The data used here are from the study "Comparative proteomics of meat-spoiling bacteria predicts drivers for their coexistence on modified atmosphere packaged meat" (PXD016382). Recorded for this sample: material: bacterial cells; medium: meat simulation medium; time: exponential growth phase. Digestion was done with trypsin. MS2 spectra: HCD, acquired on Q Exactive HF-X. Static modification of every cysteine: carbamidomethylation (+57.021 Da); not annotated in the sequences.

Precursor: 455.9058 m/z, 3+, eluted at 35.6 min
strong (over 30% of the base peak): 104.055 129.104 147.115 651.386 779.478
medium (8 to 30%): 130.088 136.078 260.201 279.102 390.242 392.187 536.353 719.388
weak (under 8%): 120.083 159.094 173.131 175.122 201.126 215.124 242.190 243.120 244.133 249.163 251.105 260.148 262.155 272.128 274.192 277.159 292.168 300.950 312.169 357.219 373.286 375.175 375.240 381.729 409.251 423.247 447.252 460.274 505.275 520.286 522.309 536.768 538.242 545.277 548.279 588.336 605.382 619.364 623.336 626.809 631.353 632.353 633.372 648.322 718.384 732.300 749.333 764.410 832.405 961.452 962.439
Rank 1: IYKEDEQWVR (prob. 0.90)
Modifications: none
Elemental formula: C62H92N16O19
Precursor mass error: +16.9 ppm
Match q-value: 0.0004
Measured neutral mass: 1364.696 Da
Fragment ions: 136.078 = imm(Y) | 159.094 = imm(W) | 175.122 = y1 | 249.163 = a2 | 274.192 = y2 | 277.159 = b2 | 460.274 = y3 | 536.768 = y8-NH3++ | 545.277 = y8++ | 588.336 = y4 | 626.809 = y9++ | 832.405 = y6 | 961.452 = y7